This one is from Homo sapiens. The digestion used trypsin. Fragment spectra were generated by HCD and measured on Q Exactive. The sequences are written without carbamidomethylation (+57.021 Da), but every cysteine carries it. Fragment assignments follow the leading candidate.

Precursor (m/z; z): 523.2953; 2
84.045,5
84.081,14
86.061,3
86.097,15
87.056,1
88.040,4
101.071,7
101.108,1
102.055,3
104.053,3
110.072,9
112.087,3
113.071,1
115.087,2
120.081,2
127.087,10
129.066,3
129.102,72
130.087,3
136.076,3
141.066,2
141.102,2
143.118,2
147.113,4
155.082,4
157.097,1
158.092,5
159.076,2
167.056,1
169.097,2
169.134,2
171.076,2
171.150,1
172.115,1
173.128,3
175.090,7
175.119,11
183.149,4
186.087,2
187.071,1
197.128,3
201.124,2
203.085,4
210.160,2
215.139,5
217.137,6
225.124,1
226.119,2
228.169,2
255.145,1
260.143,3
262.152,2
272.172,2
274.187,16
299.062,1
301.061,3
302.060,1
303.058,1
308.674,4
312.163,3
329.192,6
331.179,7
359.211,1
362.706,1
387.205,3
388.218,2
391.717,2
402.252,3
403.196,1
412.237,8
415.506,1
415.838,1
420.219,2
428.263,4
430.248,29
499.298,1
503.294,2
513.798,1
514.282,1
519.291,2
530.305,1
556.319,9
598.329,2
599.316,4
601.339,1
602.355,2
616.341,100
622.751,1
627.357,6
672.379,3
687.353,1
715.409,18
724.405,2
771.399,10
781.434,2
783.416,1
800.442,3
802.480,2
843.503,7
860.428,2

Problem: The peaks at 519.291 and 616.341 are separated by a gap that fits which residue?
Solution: The spacing comes out at 97.050. That corresponds to proline (P), residue mass 97.053.

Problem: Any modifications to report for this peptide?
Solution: No, none.

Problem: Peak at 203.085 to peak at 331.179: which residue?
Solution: The match is lysine (K): gap 128.094, residue mass 128.095.

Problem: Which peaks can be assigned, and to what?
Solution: y1 (175.119) | y4 (420.219) | y5 (519.291) | y6 (616.341) | y6^2+ (308.674) | y7 (715.409) | y8 (843.503) | b2 (203.085) | b3 (331.179) | b4 (430.248) | y1-NH3 (158.092) | y4-NH3 (403.196) | y6-H2O (598.329) | y6-NH3 (599.316) | b4-H2O (412.237) | a2 (175.090) | a4 (402.252) | internal MKV (359.211) | Imm-K-NH3 (84.081) | Imm-K (101.108) | Imm-M (104.053) | Imm-R-NH3 (112.087)

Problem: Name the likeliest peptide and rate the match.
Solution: AMKVPVSTGR
Reliability: 0.99

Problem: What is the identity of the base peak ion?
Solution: The m/z 616.341 peak is y6, meaning the last 6 residues (PVSTGR), charge 1+.

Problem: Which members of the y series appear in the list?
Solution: y1, y4, y5, y6, y7 and y8.

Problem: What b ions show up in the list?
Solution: b2, b3 and b4.